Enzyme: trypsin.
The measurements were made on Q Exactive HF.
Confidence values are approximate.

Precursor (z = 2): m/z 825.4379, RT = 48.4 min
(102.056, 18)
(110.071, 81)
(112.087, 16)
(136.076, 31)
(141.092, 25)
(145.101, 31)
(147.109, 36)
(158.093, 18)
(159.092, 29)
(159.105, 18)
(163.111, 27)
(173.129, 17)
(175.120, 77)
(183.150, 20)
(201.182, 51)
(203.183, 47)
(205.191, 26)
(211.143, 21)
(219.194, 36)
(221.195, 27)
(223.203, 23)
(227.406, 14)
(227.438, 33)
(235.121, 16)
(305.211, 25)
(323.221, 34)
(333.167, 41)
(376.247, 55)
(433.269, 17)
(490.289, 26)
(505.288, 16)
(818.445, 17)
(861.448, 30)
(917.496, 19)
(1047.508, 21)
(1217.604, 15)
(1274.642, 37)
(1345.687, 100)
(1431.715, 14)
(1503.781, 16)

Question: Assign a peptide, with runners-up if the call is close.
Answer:
1. (itraq8)-AGGLGEAGMGAWLR: 0.99

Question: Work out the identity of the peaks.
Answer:
Imm-E 102.056
Imm-R-NH3 112.087
y1-NH3 158.093
Imm-W 159.092
y1 175.120
intact tag 305.211
b1 376.247
b2 433.269
b3 490.289
y8 861.448
b8 917.496
y10 1047.508
y12 1217.604
y13 1274.642

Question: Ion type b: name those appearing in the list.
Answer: b1, b2, b3 and b8.